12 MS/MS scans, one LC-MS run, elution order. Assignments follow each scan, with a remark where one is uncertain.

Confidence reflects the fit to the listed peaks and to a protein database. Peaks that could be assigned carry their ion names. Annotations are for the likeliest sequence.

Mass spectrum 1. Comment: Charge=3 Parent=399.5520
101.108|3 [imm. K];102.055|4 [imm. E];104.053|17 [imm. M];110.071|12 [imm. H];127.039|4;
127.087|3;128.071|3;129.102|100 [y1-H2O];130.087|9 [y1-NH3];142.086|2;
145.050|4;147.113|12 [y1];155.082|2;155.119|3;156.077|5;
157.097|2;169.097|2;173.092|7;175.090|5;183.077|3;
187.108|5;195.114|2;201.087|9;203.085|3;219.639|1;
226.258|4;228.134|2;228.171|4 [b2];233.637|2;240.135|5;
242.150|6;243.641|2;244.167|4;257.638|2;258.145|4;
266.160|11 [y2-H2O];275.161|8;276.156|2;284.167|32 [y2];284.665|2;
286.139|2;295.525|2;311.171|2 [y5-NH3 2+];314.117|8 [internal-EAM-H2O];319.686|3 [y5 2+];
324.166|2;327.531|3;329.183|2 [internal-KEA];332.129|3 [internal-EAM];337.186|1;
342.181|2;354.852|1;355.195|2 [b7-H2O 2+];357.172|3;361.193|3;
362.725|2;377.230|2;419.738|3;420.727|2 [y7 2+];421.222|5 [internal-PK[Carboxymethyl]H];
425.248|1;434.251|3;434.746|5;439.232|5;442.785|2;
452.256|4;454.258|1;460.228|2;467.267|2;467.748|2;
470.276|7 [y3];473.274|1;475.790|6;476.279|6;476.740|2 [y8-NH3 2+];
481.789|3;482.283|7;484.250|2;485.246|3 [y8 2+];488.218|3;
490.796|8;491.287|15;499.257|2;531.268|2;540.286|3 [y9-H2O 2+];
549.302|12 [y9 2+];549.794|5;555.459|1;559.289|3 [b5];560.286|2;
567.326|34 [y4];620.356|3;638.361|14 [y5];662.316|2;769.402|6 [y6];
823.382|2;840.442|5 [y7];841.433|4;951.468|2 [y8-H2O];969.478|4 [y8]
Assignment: VKEAMAPK[Carboxymethyl]HK (confidence 60%)

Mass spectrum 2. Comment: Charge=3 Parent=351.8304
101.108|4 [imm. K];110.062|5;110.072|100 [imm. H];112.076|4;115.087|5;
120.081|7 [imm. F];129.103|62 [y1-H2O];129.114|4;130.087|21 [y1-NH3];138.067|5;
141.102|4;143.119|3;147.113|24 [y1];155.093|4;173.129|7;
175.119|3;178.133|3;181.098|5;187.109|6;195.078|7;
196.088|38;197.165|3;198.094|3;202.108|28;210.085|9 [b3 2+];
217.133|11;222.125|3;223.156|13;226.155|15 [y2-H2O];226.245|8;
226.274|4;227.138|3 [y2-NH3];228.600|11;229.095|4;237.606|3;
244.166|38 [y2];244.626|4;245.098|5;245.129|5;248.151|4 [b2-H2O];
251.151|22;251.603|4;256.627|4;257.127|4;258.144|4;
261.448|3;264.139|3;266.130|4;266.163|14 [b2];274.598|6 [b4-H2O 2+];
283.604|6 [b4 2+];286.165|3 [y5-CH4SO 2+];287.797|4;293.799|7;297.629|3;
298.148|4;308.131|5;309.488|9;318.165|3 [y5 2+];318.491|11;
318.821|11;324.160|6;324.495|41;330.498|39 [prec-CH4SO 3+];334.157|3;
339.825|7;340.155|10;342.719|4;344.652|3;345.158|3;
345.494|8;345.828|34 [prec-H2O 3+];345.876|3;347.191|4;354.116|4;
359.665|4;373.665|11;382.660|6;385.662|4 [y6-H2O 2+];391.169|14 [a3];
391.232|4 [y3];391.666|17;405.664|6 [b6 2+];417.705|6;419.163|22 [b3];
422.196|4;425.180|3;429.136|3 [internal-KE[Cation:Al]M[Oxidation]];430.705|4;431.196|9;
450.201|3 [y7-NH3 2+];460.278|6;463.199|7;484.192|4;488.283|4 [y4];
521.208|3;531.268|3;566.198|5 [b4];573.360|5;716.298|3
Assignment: HKEM[Oxidation]PFPK plus an aluminium ion in place of three protons (+23.958 Da), site not determined (confidence 90%)
Source protein: Beta-casein (CSN2, P02666)
Species: Bos taurus

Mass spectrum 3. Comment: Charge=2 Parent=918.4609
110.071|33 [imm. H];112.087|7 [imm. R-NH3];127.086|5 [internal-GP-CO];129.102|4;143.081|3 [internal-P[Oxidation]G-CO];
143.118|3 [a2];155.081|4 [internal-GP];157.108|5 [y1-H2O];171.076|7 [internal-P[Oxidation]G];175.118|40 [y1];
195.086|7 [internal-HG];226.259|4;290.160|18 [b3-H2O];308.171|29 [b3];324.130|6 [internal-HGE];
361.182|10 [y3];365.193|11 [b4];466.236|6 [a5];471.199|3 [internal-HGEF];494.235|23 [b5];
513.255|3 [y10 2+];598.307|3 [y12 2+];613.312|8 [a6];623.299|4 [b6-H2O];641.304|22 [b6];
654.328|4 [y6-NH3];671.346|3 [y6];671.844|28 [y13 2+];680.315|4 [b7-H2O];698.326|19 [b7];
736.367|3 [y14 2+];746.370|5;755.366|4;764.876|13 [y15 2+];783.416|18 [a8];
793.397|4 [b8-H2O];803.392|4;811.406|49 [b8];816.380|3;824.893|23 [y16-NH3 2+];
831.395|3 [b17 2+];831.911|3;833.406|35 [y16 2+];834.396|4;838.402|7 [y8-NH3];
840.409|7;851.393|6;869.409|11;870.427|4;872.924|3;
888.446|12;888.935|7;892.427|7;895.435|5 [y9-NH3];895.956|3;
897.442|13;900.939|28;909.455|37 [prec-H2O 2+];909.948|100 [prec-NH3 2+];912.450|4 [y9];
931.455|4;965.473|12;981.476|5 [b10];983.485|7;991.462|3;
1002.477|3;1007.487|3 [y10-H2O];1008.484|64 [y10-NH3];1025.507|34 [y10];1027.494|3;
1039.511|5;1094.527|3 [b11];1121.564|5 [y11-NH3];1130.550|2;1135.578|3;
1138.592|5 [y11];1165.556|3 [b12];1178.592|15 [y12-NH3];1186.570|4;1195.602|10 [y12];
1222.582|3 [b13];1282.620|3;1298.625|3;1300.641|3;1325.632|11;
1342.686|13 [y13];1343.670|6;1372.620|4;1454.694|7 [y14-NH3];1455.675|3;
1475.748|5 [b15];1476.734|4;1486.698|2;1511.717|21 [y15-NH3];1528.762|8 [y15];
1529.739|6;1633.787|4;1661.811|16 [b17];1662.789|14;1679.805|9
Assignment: GLHGEFGLP[Oxidation]GP[Oxidation]AGPRGER (confidence 90%)
Molecular formula: C79H122N26O25
Theoretical neutral mass: 1834.9074 Da
Share of listed intensity explained: 77%
Backbone bonds with an ion: 14 of 17
Source protein: Collagen alpha-2(I) chain (COL1A2, P08123)
Species: Homo sapiens
Residues whose order the peaks leave open: G1-L2, P14-R15, G16-E17

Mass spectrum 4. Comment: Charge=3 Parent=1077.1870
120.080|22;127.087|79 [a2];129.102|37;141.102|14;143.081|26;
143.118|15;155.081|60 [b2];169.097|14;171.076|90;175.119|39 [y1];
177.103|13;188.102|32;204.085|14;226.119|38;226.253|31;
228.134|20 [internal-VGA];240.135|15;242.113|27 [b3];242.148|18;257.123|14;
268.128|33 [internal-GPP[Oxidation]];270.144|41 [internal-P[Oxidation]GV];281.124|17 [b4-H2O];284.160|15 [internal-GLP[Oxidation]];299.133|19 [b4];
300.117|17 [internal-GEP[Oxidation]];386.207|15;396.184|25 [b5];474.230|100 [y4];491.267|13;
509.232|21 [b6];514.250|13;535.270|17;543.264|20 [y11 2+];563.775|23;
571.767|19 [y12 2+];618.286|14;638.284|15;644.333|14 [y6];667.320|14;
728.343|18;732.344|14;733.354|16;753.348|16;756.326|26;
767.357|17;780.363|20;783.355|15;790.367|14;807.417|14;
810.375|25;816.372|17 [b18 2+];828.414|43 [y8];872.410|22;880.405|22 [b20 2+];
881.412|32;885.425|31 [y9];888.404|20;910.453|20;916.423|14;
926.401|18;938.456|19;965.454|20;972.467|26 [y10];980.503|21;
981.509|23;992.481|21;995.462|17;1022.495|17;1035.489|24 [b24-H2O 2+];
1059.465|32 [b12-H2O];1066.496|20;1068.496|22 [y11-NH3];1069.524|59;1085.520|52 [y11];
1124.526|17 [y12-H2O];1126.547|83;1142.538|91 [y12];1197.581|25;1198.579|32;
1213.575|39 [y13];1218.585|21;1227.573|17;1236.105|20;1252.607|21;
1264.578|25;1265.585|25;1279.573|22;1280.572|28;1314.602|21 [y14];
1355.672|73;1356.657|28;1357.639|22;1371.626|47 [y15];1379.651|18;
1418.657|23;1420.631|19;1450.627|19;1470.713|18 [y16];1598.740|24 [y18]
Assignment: GPSGPP[Oxidation]GPDGNKGEP[Oxidation]GVVGAVGTAGP[Oxidation]SGPSGLP[Oxidation]GER (confidence 60%); else GPSGPP[Oxidation]GP[Oxidation]DGNKGEPGVVGAVGTAGP[Oxidation]SGPSGLP[Oxidation]GER (confidence 5%)

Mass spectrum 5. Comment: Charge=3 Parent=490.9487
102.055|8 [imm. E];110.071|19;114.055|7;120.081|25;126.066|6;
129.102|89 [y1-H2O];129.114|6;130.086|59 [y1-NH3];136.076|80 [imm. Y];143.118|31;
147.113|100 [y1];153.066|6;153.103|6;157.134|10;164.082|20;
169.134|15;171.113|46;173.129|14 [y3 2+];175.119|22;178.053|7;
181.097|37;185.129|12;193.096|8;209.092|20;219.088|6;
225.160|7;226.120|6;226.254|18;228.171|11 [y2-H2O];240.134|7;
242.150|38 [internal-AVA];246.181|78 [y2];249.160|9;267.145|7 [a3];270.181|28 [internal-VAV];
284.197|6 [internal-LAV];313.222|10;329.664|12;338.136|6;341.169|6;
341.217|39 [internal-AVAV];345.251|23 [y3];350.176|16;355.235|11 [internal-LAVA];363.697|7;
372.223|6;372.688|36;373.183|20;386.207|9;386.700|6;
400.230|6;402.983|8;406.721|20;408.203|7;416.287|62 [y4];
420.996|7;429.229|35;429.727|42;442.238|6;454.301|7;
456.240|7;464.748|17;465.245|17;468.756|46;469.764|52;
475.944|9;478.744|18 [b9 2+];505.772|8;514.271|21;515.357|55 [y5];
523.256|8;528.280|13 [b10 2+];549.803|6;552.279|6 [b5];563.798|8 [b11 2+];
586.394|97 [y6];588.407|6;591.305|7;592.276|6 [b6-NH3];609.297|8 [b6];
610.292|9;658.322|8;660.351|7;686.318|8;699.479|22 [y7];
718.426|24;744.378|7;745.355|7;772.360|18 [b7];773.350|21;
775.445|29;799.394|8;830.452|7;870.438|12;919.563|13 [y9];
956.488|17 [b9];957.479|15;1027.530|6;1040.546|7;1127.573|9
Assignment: NT[Dehydrated]PEKGYLAVAVVK (confidence 50%); else NTPE[Dehydrated]KGYLAVAVVK (confidence 40%)
Source protein: Serotransferrin (TF, Q29443)
Species: Bos taurus

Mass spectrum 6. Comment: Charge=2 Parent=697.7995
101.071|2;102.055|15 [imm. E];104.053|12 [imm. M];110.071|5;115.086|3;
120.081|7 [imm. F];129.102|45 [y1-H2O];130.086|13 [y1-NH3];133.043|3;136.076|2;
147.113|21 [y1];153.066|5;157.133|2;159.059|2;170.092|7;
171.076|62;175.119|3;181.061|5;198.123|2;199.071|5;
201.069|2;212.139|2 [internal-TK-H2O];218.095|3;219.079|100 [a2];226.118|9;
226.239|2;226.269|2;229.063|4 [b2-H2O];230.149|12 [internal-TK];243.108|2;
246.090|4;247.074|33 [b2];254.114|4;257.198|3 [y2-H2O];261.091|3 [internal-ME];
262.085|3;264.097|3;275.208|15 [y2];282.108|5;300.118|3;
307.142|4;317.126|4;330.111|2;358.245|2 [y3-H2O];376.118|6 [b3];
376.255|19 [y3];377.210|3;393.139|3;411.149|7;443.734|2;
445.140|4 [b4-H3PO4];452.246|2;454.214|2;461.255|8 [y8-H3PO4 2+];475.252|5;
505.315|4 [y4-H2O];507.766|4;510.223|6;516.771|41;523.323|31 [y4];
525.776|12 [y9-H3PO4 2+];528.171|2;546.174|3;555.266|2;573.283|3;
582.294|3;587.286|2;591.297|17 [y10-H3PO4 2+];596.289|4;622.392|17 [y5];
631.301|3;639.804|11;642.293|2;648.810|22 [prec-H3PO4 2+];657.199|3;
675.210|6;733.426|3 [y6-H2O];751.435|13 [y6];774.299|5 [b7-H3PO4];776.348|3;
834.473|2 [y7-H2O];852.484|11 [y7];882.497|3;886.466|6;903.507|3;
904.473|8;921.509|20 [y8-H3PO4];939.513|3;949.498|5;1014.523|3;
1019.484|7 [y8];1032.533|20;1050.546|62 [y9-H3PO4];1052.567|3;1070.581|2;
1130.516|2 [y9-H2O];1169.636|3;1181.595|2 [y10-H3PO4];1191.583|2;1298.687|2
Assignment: DMES[Phospho]TEVFTKK (confidence 98%)
Molecular formula: C56H92N13O24PS
Theoretical neutral mass: 1393.5836 Da
Share of listed intensity explained: 62%
Backbone bonds with an ion: 9 of 10
Source protein: Alpha-S2-casein (CSN1S2, P02663)
Species: Bos taurus
Residues whose order the peaks leave open: D1-M2

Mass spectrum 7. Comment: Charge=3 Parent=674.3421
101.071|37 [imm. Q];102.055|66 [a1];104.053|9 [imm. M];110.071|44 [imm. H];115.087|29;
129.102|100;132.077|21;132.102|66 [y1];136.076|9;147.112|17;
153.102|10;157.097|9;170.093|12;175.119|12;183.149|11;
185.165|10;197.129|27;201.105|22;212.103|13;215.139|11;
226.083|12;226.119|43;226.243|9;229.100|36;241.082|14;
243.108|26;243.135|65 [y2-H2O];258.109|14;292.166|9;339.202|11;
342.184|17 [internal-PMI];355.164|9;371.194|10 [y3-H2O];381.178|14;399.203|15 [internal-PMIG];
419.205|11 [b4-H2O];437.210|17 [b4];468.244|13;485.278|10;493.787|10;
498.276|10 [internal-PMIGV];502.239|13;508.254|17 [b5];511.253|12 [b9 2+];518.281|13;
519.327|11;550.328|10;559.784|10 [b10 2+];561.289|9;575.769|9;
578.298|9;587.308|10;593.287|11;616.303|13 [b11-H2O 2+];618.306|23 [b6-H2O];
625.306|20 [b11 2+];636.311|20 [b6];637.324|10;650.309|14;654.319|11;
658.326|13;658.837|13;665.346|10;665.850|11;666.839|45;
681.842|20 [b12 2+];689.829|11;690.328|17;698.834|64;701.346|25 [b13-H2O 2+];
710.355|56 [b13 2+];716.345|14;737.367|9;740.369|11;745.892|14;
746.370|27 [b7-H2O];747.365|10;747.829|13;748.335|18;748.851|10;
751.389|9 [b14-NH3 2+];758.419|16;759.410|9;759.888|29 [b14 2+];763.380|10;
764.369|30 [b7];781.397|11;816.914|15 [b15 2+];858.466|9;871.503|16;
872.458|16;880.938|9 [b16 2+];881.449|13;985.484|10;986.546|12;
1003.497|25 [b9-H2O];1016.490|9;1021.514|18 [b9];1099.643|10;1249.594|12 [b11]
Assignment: EGIHAQQKEPMIGVNQEL (confidence 99%)
Molecular formula: C86H141N25O29S
Theoretical neutral mass: 2020.0048 Da
Share of listed intensity explained: 41%
Backbone bonds with an ion: 13 of 17
Source protein: Alpha-S1-casein (CSN1S1, P02662)
Species: Bos taurus
Residues whose order the peaks leave open: E1-H4, K8-E9

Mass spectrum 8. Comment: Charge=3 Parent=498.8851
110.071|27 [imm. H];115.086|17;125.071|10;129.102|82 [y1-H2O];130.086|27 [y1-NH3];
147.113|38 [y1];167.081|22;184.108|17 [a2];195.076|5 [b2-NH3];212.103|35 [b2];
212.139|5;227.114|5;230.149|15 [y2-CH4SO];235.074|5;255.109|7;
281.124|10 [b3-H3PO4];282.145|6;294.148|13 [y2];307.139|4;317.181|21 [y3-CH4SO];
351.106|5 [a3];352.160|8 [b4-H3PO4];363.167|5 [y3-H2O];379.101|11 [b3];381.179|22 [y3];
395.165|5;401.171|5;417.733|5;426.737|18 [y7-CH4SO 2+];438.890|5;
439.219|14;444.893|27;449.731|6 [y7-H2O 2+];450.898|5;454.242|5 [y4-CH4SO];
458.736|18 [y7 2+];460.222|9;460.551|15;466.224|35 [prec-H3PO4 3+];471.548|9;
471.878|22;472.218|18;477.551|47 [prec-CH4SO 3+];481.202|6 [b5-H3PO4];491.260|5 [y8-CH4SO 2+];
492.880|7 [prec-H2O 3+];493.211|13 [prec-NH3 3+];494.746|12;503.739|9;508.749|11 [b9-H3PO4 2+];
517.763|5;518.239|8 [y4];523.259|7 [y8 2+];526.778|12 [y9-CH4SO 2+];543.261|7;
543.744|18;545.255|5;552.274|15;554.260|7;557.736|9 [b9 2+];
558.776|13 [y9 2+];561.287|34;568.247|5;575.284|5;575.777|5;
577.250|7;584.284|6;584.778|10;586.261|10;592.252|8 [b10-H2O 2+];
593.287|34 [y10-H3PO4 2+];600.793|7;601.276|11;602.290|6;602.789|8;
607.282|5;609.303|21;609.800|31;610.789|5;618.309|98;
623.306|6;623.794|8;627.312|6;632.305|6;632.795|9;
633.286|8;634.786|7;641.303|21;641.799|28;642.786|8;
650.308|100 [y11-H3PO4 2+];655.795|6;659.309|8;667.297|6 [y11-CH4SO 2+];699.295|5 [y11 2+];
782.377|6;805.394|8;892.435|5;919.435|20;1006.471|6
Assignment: PNS[Phospho]AEERLHSM[Oxidation]K (confidence 99%)
Molecular formula: C57H96N19O24PS
Theoretical neutral mass: 1493.6334 Da
Share of listed intensity explained: 49%
Backbone bonds with an ion: 9 of 11
Source protein: Alpha-S1-casein (CSN1S1, P02662)
Species: Bos taurus
Residues whose order the peaks leave open: E6-L8

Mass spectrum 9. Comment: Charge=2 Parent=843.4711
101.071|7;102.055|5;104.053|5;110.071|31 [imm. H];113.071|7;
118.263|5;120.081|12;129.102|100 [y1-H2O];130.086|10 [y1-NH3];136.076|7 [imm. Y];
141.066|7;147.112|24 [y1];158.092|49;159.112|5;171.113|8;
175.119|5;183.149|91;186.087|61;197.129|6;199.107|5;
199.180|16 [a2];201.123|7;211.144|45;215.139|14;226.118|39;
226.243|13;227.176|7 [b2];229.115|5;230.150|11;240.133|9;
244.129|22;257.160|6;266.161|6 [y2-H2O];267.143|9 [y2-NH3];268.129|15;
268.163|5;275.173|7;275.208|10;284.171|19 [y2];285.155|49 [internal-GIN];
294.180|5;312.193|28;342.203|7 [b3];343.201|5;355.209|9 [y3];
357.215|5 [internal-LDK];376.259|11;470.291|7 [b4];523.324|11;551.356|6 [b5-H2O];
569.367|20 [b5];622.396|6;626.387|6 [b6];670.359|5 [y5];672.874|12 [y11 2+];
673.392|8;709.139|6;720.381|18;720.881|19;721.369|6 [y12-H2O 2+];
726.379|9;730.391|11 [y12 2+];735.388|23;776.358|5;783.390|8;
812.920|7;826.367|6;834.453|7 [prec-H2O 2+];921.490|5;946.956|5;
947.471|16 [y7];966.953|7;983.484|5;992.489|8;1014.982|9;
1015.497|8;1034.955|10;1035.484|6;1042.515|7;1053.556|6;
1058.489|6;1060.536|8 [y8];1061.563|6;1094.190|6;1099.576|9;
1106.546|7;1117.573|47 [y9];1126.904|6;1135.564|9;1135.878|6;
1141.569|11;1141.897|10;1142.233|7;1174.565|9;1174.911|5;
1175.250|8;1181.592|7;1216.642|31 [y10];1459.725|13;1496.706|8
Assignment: ILDKVGINYW[Oxidation]LAHK (confidence 75%)

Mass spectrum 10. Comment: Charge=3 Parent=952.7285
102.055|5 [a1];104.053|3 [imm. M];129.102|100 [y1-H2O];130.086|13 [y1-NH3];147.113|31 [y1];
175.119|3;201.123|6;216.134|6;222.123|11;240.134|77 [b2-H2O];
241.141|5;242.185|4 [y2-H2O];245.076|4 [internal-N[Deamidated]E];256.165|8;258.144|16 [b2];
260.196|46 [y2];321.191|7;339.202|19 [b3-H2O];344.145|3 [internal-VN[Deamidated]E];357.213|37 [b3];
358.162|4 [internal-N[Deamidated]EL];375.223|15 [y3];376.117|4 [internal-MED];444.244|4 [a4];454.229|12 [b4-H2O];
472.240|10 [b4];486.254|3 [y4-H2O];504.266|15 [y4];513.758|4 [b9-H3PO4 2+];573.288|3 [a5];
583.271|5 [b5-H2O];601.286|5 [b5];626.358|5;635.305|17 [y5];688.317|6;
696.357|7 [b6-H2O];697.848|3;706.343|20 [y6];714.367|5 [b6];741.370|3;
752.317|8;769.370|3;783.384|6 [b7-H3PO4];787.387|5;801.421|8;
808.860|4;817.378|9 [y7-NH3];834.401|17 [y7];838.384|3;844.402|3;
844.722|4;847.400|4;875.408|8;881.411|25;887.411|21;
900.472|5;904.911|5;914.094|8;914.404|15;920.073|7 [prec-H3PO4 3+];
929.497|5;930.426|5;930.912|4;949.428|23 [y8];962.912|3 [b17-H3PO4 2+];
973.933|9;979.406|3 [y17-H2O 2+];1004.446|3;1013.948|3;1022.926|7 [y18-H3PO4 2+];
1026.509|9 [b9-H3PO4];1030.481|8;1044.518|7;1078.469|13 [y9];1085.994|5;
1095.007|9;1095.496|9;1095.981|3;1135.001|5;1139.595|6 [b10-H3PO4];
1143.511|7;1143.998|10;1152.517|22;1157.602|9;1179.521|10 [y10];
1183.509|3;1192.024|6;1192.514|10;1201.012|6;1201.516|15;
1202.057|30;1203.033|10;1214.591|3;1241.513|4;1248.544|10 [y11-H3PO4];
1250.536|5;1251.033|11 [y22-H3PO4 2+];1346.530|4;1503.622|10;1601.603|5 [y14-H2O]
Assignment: EKVN[Deamidated]ELS[Phospho]KDIGSES[Phospho]TEDQAMEDIK (confidence 90%)
Molecular formula: C110H184N28O54P2S
Theoretical neutral mass: 2855.1709 Da
Share of listed intensity explained: 60%
Backbone bonds with an ion: 15 of 23
Source protein: Alpha-S1-casein (CSN1S1, P02662)
Species: Bos taurus
Residues whose order the peaks leave open: E1-K2, S7-S14

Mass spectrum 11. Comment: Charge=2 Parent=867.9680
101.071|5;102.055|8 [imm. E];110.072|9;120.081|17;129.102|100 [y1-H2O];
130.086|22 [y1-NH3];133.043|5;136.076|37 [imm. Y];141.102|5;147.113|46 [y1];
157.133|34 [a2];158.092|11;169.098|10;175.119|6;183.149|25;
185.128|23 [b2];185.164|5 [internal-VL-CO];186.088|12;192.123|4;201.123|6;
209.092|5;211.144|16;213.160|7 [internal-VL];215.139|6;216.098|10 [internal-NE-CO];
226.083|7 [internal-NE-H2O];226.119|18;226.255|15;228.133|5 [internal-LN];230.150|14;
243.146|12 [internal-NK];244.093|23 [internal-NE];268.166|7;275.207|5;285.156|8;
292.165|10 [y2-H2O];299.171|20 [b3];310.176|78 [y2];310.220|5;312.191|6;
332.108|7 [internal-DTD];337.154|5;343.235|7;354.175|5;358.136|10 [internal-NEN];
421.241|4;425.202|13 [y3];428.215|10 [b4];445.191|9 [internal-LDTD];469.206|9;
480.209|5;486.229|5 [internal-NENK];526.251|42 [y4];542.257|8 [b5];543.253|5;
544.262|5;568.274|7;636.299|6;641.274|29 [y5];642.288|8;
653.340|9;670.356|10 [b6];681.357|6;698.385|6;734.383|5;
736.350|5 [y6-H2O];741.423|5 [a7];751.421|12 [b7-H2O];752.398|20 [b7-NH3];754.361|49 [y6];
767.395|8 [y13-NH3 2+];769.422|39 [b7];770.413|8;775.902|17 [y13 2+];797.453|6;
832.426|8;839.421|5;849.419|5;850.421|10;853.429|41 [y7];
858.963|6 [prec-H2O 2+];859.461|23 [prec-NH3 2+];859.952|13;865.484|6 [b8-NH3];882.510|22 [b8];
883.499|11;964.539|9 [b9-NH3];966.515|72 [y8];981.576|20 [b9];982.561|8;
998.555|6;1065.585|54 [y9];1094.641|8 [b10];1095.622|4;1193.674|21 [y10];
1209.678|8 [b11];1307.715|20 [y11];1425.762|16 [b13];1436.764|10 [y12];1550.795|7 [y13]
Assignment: ALNENKVLVLDTDYK (confidence 99%)
Molecular formula: C77H127N19O26
Theoretical neutral mass: 1733.9200 Da
Share of listed intensity explained: 73%
Backbone bonds with an ion: 13 of 14
Source protein: Beta-lactoglobulin (LGB, P02754)
Species: Bos taurus
Residues whose order the peaks leave open: A1-L2

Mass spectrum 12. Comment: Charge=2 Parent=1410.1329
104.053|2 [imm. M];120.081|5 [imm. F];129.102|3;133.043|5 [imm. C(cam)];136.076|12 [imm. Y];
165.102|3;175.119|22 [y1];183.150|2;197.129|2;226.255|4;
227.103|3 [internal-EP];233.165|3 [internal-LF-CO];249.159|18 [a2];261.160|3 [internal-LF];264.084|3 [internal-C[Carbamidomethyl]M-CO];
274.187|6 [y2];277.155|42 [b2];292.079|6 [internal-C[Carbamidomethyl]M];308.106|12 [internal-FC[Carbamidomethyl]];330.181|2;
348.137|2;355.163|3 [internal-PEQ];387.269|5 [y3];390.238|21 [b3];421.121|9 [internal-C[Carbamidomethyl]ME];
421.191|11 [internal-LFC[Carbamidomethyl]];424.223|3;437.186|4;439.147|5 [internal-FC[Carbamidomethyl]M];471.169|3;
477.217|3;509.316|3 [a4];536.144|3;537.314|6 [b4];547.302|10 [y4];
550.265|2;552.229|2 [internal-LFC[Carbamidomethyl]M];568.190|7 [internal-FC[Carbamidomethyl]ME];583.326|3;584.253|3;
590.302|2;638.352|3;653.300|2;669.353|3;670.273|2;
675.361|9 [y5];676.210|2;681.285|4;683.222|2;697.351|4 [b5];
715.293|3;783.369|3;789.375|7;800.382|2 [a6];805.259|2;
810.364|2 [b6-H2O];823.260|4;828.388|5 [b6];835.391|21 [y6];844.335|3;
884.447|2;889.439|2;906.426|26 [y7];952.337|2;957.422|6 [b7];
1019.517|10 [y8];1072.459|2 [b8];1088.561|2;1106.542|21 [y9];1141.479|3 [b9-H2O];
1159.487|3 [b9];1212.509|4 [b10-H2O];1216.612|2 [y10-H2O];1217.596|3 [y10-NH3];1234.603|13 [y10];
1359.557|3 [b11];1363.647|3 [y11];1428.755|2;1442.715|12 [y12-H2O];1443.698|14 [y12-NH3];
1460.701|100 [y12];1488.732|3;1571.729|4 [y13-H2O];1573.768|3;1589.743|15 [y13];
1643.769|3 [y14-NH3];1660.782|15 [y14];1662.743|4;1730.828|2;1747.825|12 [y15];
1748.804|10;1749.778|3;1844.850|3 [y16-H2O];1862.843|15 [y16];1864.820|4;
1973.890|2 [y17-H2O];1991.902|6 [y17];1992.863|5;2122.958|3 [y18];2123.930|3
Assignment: YLLFC[Carbamidomethyl]MEN[Deamidated]SAEPEQSLAC[Carbamidomethyl]QC[Carbamidomethyl]LVR (confidence 98%)
Molecular formula: C119H187N31O40S4
Theoretical neutral mass: 2818.2434 Da
Share of listed intensity explained: 81%
Backbone bonds with an ion: 21 of 22
Source protein: Beta-lactoglobulin (LGB, P02754)
Species: Bos taurus
Residues whose order the peaks leave open: Y1-L2

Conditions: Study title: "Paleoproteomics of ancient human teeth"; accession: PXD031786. The sample originates from Homo sapiens. Sample details: material: ancient tooth. Proteins were subjected to digestion with trypsin. Acquisition was done on Orbitrap Exploris 480.